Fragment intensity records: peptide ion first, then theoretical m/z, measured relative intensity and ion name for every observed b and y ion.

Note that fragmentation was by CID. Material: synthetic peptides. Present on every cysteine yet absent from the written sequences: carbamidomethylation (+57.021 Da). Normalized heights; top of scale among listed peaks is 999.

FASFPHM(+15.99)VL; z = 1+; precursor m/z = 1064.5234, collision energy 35
```
306.145 : 1 = b3
378.206 : 51 = y3
453.213 : 22 = b4
515.265 : 126 = y4
550.266 : 7 = b5
612.317 : 999 = y5
687.325 : 168 = b6
759.386 : 123 = y6
834.360 : 372 = b7
846.418 : 276 = y7
917.455 : 18 = y8
933.429 : 921 = b8
```

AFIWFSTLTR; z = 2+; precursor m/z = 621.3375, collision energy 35
```
175.119 : 12 = y1
219.113 : 174 = b2
276.167 : 154 = y2
289.169 : 9 = y5(2+)
332.197 : 230 = b3
362.703 : 9 = y6(2+)
389.251 : 91 = y3
455.743 : 61 = y7(2+)
490.298 : 294 = y4
512.285 : 512 = y8(2+)
518.276 : 300 = b4
577.330 : 605 = y5
665.345 : 300 = b5
724.399 : 663 = y6
752.377 : 104 = b6
853.424 : 78 = b7
910.478 : 999 = y7
966.508 : 106 = b8
1023.562 : 265 = y8
1067.556 : 63 = b9
```

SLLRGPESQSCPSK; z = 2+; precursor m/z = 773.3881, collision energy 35
```
234.145 : 36 = y2
314.207 : 32 = b3
331.198 : 508 = y3
377.216 : 6 = b7(2+)
397.179 : 6 = y7(2+)
461.700 : 5 = y8(2+)
470.309 : 236 = b4
484.762 : 25 = b9(2+)
491.228 : 119 = y4
510.227 : 31 = y9(2+)
527.330 : 81 = b5
528.278 : 39 = b10(2+)
578.260 : 183 = y5
608.293 : 15 = b11(2+)
616.788 : 39 = y11(2+)
624.383 : 30 = b6
656.819 : 29 = b12(2+)
673.330 : 134 = y12(2+)
700.335 : 46 = b13(2+)
706.319 : 53 = y6
753.425 : 495 = b7
793.351 : 315 = y7
840.457 : 114 = b8
922.393 : 18 = y8
968.516 : 323 = b9
1019.446 : 111 = y9
1055.548 : 224 = b10
1076.468 : 361 = y10
1215.579 : 999 = b11
1232.569 : 40 = y11
1312.631 : 6 = b12
1345.653 : 8 = y12
1399.663 : 96 = b13
1458.737 : 1 = y13
```

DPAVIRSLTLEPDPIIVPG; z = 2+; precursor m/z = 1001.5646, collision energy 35
```
284.124 : 1 = b3
383.193 : 2 = b4
385.245 : 1 = y4
496.277 : 4 = b5
498.329 : 2 = y5
595.381 : 15 = y6
598.338 : 1 = b11(2+)
652.378 : 12 = b6
704.378 : 2 = b13(2+)
710.408 : 1 = y7
739.410 : 8 = b7
752.904 : 9 = b14(2+)
807.461 : 139 = y8
809.446 : 92 = b15(2+)
810.472 : 25 = y15(2+)
852.494 : 70 = b8
860.006 : 9 = y16(2+)
865.988 : 265 = b16(2+)
915.522 : 999 = b17(2+)
936.504 : 372 = y9
953.541 : 52 = b9
964.049 : 23 = b18(2+)
1049.588 : 20 = y10
1066.625 : 506 = b10
1150.635 : 27 = y11
1195.668 : 289 = b11
1263.719 : 3 = y12
1292.721 : 6 = b12
1350.751 : 6 = y13
1407.748 : 40 = b13
1504.801 : 1 = b14
1506.853 : 3 = y14
1617.885 : 18 = b15
1619.937 : 8 = y15
1719.005 : 1 = y16
1730.969 : 53 = b16
1830.037 : 54 = b17
```

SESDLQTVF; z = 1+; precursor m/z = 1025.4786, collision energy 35
```
304.114 : 6 = b3
366.202 : 3 = y3
419.141 : 15 = b4
494.261 : 44 = y4
532.225 : 36 = b5
607.345 : 8 = y5
660.284 : 119 = b6
722.372 : 1 = y6
761.331 : 154 = b7
809.404 : 15 = y7
860.400 : 999 = b8
938.447 : 2 = y8
```

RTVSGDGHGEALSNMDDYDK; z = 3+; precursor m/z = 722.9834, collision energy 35
```
213.105 : 14 = y3(2+)
251.143 : 42 = b5(2+)
258.156 : 80 = b2
262.140 : 47 = y2
328.132 : 27 = y5(2+)
337.167 : 32 = b7(2+)
357.224 : 41 = b3
405.696 : 135 = b8(2+)
425.203 : 154 = y3
434.207 : 239 = b9(2+)
444.257 : 71 = b4
450.674 : 55 = y7(2+)
494.190 : 47 = y8(2+)
498.728 : 581 = b10(2+)
501.278 : 105 = b5
534.247 : 963 = b11(2+)
540.230 : 195 = y4
550.732 : 103 = y9(2+)
586.250 : 93 = y10(2+)
590.789 : 371 = b12(2+)
616.305 : 580 = b6
634.305 : 310 = b13(2+)
650.772 : 154 = y11(2+)
655.257 : 181 = y5
673.326 : 318 = b7
679.282 : 350 = y12(2+)
691.326 : 999 = b14(2+)
756.847 : 82 = b15(2+)
776.323 : 237 = y14(2+)
786.297 : 96 = y6
810.385 : 116 = b8
814.360 : 335 = b16(2+)
867.407 : 244 = b9
871.874 : 179 = b17(2+)
900.340 : 191 = y7
953.405 : 95 = b18(2+)
955.397 : 162 = y18(2+)
987.372 : 556 = y8
996.449 : 105 = b10
1005.921 : 48 = y19(2+)
1067.486 : 34 = b11
1100.456 : 241 = y9
1171.494 : 200 = y10
1180.571 : 47 = b12
1267.603 : 6 = b13
1300.536 : 110 = y11
1357.558 : 108 = y12
1381.646 : 11 = b14
1551.638 : 4 = y14
1666.665 : 9 = y15
```

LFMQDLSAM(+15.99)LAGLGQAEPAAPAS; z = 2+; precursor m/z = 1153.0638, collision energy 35
```
345.177 : 47 = y4
392.200 : 7 = b3
513.267 : 732 = y6
520.259 : 20 = b4
635.286 : 25 = b5
642.309 : 152 = y7
713.346 : 77 = y8
748.370 : 102 = b6
835.402 : 31 = b7
841.405 : 75 = y9
898.427 : 813 = y10
906.439 : 114 = b8
1011.511 : 101 = y11
1053.474 : 170 = b9
1068.532 : 774 = y12
1139.569 : 185 = y13
1166.558 : 59 = b10
1237.596 : 547 = b11
1252.653 : 222 = y14
1294.617 : 100 = b12
1399.689 : 198 = y15
1407.701 : 856 = b13
1464.723 : 86 = b14
1470.726 : 118 = y16
1557.758 : 206 = y17
1592.781 : 124 = b15
1663.818 : 254 = b16
1670.842 : 16 = y18
1785.869 : 21 = y19
1792.861 : 999 = b17
1889.914 : 6 = b18
1913.927 : 17 = y20
1960.951 : 126 = b19
```

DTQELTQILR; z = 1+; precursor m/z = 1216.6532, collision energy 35
```
345.140 : 1 = b3
401.287 : 7 = y3
474.183 : 24 = b4
529.346 : 13 = y4
587.267 : 24 = b5
630.393 : 14 = y5
688.315 : 22 = b6
743.477 : 161 = y6
816.373 : 15 = b7
872.520 : 16 = y7
929.457 : 32 = b8
1000.579 : 24 = y8
1042.542 : 6 = b9
1101.626 : 999 = y9
```

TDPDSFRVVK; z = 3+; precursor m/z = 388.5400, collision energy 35
```
147.113 : 2 = y1
173.128 : 11 = y3(2+)
217.082 : 139 = b2
246.181 : 1 = y2
251.179 : 1 = y4(2+)
314.135 : 1 = b3
324.713 : 1 = y5(2+)
345.250 : 3 = y3
368.229 : 20 = y6(2+)
410.185 : 4 = b7(2+)
425.743 : 4 = y7(2+)
429.162 : 3 = b4
474.269 : 999 = y8(2+)
509.254 : 3 = b9(2+)
516.194 : 2 = b5
531.783 : 36 = y9(2+)
648.419 : 1 = y5
663.262 : 1 = b6
735.451 : 1 = y6
819.363 : 1 = b7
850.478 : 1 = y7
918.432 : 1 = b8
```

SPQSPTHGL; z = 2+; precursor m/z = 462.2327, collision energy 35
```
132.102 : 2 = y1
185.092 : 156 = b2
189.123 : 52 = y2
214.119 : 1 = y4(2+)
262.645 : 247 = y5(2+)
306.161 : 1 = y6(2+)
313.151 : 80 = b3
326.182 : 109 = y3
368.175 : 149 = b7(2+)
370.190 : 267 = y7(2+)
396.685 : 175 = b8(2+)
400.183 : 291 = b4
418.717 : 855 = y8(2+)
427.230 : 69 = y4
497.235 : 8 = b5
524.283 : 636 = y5
598.283 : 40 = b6
611.315 : 999 = y6
735.342 : 56 = b7
739.373 : 265 = y7
792.363 : 6 = b8
836.426 : 6 = y8
```

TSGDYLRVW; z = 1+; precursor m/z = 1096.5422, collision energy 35
```
361.135 : 6 = b4
460.267 : 18 = y3
524.199 : 13 = b5
573.351 : 22 = y4
637.283 : 25 = b6
736.414 : 999 = y5
793.384 : 336 = b7
851.441 : 12 = y6
892.452 : 152 = b8
908.462 : 23 = y7
995.495 : 22 = y8
```